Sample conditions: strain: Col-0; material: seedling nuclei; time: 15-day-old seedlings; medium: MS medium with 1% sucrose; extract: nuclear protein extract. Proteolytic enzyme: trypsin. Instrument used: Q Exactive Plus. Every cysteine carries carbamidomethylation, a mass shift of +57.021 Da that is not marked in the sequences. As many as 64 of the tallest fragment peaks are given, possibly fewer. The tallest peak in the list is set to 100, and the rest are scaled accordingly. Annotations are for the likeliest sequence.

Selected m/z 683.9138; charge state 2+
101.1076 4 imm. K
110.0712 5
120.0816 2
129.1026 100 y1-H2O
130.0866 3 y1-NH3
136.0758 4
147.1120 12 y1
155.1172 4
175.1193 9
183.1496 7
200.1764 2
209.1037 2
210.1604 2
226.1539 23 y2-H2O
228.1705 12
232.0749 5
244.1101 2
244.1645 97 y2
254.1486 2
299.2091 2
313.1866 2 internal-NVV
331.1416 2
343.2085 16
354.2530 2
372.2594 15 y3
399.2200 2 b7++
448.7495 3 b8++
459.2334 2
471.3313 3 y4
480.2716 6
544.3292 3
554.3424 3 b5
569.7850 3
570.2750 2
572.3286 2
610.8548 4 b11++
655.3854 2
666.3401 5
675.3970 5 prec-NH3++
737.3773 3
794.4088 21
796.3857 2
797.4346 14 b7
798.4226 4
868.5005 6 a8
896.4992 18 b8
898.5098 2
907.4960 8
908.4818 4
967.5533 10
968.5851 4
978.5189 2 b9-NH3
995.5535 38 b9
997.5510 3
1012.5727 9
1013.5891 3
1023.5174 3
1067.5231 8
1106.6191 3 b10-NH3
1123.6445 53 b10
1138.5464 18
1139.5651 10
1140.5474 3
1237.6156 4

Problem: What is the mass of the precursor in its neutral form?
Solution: 1365.813 Da, i.e. (m/z − 1.00728) × 2.

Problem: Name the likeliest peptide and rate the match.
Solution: RVNALENVVKPK, 99%
Apparently also in the isolation window: KVACIGAWHPAR [z=2] - 175.1193 [y1]; 228.1705 [b2]; 299.2091 [b3]; 343.2085 [y3]; 459.2334 [b4]; 666.3401 [y5]; 737.3773 [y6]; 794.4088 [y7]; 1023.5174 [b9]; 1067.5231 [y9]; 1138.5464 [y10]; 1237.6156 [y11]